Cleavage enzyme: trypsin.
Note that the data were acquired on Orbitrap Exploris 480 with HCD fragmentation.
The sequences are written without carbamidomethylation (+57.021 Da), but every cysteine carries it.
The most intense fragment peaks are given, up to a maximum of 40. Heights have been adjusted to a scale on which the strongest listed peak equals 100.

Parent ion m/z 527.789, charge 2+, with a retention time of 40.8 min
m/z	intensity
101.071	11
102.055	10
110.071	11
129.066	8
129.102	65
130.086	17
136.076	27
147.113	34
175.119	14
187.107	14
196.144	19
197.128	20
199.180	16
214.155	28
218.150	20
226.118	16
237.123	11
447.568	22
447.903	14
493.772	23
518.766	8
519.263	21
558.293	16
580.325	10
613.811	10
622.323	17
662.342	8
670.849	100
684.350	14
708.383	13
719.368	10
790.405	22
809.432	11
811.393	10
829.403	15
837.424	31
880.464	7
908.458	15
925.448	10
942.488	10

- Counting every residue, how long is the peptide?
  8 amino acid residues.

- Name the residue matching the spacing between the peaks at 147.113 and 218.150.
  The gap is 71.037, which matches alanine (A), residue mass 71.037.

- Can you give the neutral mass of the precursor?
  Take the m/z, subtract 1.00728, multiply what remains by 2, and you get 1053.563 Da.

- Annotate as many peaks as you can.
  147.113 = y1 | 218.150 = y2 | 580.325 = b4 | 708.383 = b5 | 837.424 = b6 | 908.458 = b7 | 129.102 = y1-H2O | 130.086 = y1-NH3 | 809.432 = a6 | 880.464 = a7 | 101.071 = immonium Q | 102.055 = immonium E | 136.076 = immonium Y

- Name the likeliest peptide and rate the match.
  RFLYQEAK
Conf.: high, 99%